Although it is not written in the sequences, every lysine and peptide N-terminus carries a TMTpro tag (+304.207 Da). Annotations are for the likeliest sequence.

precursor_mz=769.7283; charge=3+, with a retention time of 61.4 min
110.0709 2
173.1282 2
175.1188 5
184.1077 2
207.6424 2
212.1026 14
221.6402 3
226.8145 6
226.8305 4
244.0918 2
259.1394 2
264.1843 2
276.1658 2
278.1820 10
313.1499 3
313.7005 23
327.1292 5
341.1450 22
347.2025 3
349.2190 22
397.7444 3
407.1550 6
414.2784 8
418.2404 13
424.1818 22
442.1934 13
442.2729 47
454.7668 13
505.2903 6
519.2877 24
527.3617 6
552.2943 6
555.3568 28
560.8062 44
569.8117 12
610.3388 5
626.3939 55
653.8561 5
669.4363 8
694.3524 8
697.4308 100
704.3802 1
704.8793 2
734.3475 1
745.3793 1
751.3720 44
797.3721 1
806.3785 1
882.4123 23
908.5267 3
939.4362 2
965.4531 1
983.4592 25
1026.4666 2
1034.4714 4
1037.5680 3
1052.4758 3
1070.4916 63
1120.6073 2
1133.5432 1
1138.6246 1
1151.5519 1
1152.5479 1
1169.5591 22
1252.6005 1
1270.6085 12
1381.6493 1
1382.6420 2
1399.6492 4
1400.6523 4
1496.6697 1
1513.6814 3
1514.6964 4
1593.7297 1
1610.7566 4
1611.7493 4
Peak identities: 175.1188 [y(1)], 276.1658 [y(2)], 347.2025 [y(3)], 418.2404 [y(4)], 694.3524 [y(6)], 751.3720 [y(7)], 882.4123 [y(8)], 983.4592 [y(9)], 1070.4916 [y(10)], 1169.5591 [y(11)], 1270.6085 [y(12)], 1399.6492 [y(13)], 1513.6814 [y(14)], 1610.7566 [y(15)], 442.2729 [b(1)], 221.6402 [b(1)^2], 555.3568 [b(2)], 278.1820 [b(2)^2], 626.3939 [b(3)], 313.7005 [b(3)^2], 697.4308 [b(4)], 349.2190 [b(4)^2], 397.7444 [b(5)^2], 908.5267 [b(6)], 454.7668 [b(6)^2], 1037.5680 [b(7)], 519.2877 [b(7)^2], 1138.6246 [b(8)], 569.8117 [b(8)^2], 259.1394 [y(2)-NH3], 734.3475 [y(7)-NH3], 965.4531 [y(9)-H2O], 1052.4758 [y(10)-H2O], 1151.5519 [y(11)-H2O], 1252.6005 [y(12)-H2O], 1381.6493 [y(13)-H2O], 1496.6697 [y(14)-NH3], 1593.7297 [y(15)-NH3], 1120.6073 [b(8)-H2O], 560.8062 [b(8)-H2O^2], 610.3388 [b(9)-H2O^2], 653.8561 [b(10)-H2O^2], 704.3802 [b(11)-H2O^2], 704.8793 [b(11)-NH3^2], 414.2784 [a(1)], 527.3617 [a(2)], 669.4363 [a(4)], 184.1077 [int(PN-CO)], 212.1026 [int(PN)], 244.0918 [int(NE)], 341.1450 [int(PNE)], 442.1934 [int(PNET)], 110.0709 [imm H], 1152.5479 [y(11)-H2O M+1], 1382.6420 [y(13)-H2O M+1], 1400.6523 [y(13) M+1], 1514.6964 [y(14) M+1], 1611.7493 [y(15) M+1]
Matches: {"HIAAPNETVSTMGFEAATR": 0.99}
Mods: only the fixed ones; Theoretical neutral mass: 2306.1650 Da; Error: -0.8 ppm; Share of listed intensity explained: 91%; Bonds covered: 17 of 18; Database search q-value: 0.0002; Stretches of unproven order: F14-E15

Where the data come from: Digestion: trypsin. Instrument used: Orbitrap Fusion Lumos.